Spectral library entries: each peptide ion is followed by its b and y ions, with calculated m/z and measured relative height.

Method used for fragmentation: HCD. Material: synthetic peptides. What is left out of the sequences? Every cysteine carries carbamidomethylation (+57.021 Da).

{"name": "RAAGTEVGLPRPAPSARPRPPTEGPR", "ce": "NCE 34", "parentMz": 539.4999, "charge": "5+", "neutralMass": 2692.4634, "x": [175.119, 272.172, 328.672, 329.193, 356.204, 371.696, 377.198, 411.899, 457.252, 458.236, 503.775, 529.290, 554.815, 559.283, 563.317, 586.294, 617.344, 638.860, 647.701, 656.336, 670.377, 703.399, 742.384, 753.389, 793.432, 822.782], "intensity": [370, 75, 71, 546, 95, 103, 259, 66, 183, 312, 493, 396, 79, 218, 300, 999, 201, 103, 119, 233, 100, 131, 406, 122, 143, 88], "assignment": ["y1", "y2", "y6(2+)", "y3", "b4", "b8(2+)", "y7(2+)", "y11(3+)", "b5", "y4", "y9(2+)", "y15(3+)", "b11(2+)", "y5", "b17(3+)", "b6", "y11(2+)", "b13(2+)", "b19(3+)", "y6", "y19(3+)", "y20(3+)", "b8", "y7", "y15(2+)", "y24(3+)"]}

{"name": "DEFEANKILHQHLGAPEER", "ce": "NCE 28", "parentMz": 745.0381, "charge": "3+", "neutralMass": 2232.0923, "x": [175.119, 245.077, 304.162, 392.145, 454.733, 518.762, 521.188, 530.257, 587.292, 592.225, 599.299, 601.294, 643.834, 658.315, 663.328, 700.376, 731.857, 764.423, 771.400, 788.399, 816.910, 821.445, 852.429, 856.963, 908.458, 921.484, 947.447, 965.476, 995.019, 1036.517, 1060.531, 1197.590, 1325.648], "intensity": [238, 443, 399, 244, 236, 169, 57, 144, 236, 41, 143, 44, 233, 999, 274, 338, 459, 153, 629, 367, 65, 417, 133, 564, 394, 460, 57, 312, 229, 161, 148, 152, 79], "assignment": ["y1", "b2", "y2", "b3", "y8(2+)", "y9(2+)", "b4", "y4", "y10(2+)", "b5", "b10(2+)", "y5", "y11(2+)", "y6", "b11(2+)", "y12(2+)", "b12(2+)", "y13(2+)", "y7", "b13(2+)", "b14(2+)", "y14(2+)", "b15(2+)", "y15(2+)", "y8", "y16(2+)", "b8", "b17(2+)", "y17(2+)", "y9", "b9", "b10", "b11"]}

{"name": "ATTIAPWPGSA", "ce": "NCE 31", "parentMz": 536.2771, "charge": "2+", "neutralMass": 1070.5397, "x": [173.092, 274.140, 331.161, 387.224, 517.241, 614.293, 685.330], "intensity": [424, 96, 999, 111, 101, 229, 221], "assignment": ["b2", "b3", "y4", "b4", "y5", "y6", "y7"]}

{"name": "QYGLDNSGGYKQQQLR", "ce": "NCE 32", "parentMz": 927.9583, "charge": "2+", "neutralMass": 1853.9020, "x": [175.119, 288.203, 292.129, 349.151, 416.262, 462.235, 539.294, 544.320, 577.262, 582.810, 639.831, 672.379, 697.345, 753.887, 782.397, 800.474, 863.929, 963.537, 1020.559, 1077.580, 1164.612, 1278.655, 1393.682, 1506.766, 1563.787], "intensity": [718, 311, 346, 486, 287, 77, 176, 591, 119, 276, 615, 979, 307, 240, 734, 589, 277, 278, 390, 999, 822, 874, 762, 75, 490], "assignment": ["y1", "y2", "b2", "b3", "y3", "b4", "y9(2+)", "y4", "b5", "y10(2+)", "y11(2+)", "y5", "y12(2+)", "y13(2+)", "y14(2+)", "y6", "y15(2+)", "y7", "y8", "y9", "y10", "y11", "y12", "y13", "y14"]}

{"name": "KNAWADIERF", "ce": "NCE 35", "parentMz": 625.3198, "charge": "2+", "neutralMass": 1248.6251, "x": [166.086, 243.145, 286.153, 314.182, 322.187, 451.230, 468.732, 500.262, 542.780, 564.314, 571.299, 679.341, 686.326, 750.378, 799.410, 928.452, 936.457, 1007.495, 1121.537], "intensity": [125, 273, 19, 242, 379, 149, 7, 70, 30, 961, 31, 410, 76, 999, 15, 19, 771, 927, 922], "assignment": ["y1", "b2", "b5(2+)", "b3", "y2", "y3", "y7(2+)", "b4", "b9(2+)", "y4", "b5", "y5", "b6", "y6", "b7", "b8", "y7", "y8", "y9"]}

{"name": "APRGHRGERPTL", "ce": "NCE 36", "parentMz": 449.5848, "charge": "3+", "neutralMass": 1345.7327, "x": [132.102, 233.150, 260.143, 325.198, 330.202, 338.194, 414.738, 431.226, 483.267, 511.778, 519.279, 589.829, 672.367], "intensity": [328, 141, 233, 167, 213, 310, 194, 401, 255, 808, 332, 168, 999], "assignment": ["y1", "y2", "b5(2+)", "b3", "y3", "b6(2+)", "y7(2+)", "b8(2+)", "y8(2+)", "y9(2+)", "b5", "y10(2+)", "y6"]}

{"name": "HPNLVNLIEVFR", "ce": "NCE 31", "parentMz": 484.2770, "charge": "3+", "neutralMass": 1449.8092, "x": [175.119, 235.119, 281.161, 322.187, 332.195, 338.182, 349.162, 394.724, 421.256, 462.246, 550.298, 561.314, 663.382, 675.357, 776.466, 788.441, 890.509], "intensity": [280, 97, 82, 65, 33, 76, 45, 40, 286, 344, 999, 211, 620, 516, 116, 260, 191], "assignment": ["y1", "b2", "b5(2+)", "y2", "y5(2+)", "b6(2+)", "b3", "b7(2+)", "y3", "b4", "y4", "b5", "y5", "b6", "y6", "b7", "y7"]}

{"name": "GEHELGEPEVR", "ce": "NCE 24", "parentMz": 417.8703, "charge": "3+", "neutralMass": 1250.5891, "x": [175.119, 187.071, 250.645, 274.187, 283.632, 312.143, 324.130, 376.664, 403.230, 425.190, 453.173, 500.283, 566.257, 623.278, 629.325, 686.347, 752.321], "intensity": [50, 100, 999, 178, 7, 21, 36, 104, 153, 35, 127, 916, 150, 243, 15, 13, 222], "assignment": ["y1", "b2", "y4(2+)", "y2", "b5(2+)", "b6(2+)", "b3", "b7(2+)", "y3", "b8(2+)", "b4", "y4", "b5", "b6", "y5", "y6", "b7"]}

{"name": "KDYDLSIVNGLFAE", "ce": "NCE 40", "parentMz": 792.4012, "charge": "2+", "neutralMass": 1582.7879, "x": [148.060, 219.098, 366.166, 522.219, 553.280, 722.336, 835.420, 934.488, 1105.552, 1218.636], "intensity": [999, 431, 131, 117, 160, 228, 339, 174, 156, 98], "assignment": ["y1", "y2", "y3", "b4", "b10(2+)", "b6", "b7", "b8", "b10", "b11"]}

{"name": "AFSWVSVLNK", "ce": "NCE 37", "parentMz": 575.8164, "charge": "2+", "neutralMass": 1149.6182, "x": [147.113, 219.113, 261.156, 306.145, 374.240, 423.248, 473.308, 560.340, 659.409, 845.488, 932.520], "intensity": [199, 643, 744, 189, 672, 17, 248, 999, 941, 242, 467], "assignment": ["y1", "b2", "y2", "b3", "y3", "y7(2+)", "y4", "y5", "y6", "y7", "y8"]}

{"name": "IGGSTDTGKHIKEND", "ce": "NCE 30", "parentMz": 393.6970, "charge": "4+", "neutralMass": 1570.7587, "x": [134.045, 171.113, 228.134, 248.088, 377.130, 378.188, 448.885, 470.746, 505.225, 521.270, 578.783, 618.309, 629.307, 672.823, 755.368], "intensity": [686, 219, 71, 170, 124, 353, 87, 220, 495, 859, 834, 328, 999, 376, 462], "assignment": ["y1", "b2", "b3", "y2", "y3", "y6(2+)", "y12(3+)", "y8(2+)", "y4", "y9(2+)", "y10(2+)", "y5", "y11(2+)", "y12(2+)", "y6"]}

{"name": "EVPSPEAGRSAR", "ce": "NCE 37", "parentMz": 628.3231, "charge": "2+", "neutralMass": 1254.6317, "x": [175.119, 229.118, 246.156, 309.178, 333.188, 422.225, 465.741, 505.749, 514.268, 546.311, 563.802, 617.348, 746.390, 843.443, 923.458, 930.475, 1010.490, 1027.528, 1081.527], "intensity": [112, 60, 11, 89, 32, 241, 84, 99, 999, 19, 196, 55, 18, 115, 20, 64, 154, 183, 25], "assignment": ["y1", "b2", "y2", "y6(2+)", "y3", "y8(2+)", "y9(2+)", "b10(2+)", "y10(2+)", "y5", "y11(2+)", "y6", "y7", "y8", "b9", "y9", "b10", "y10", "b11"]}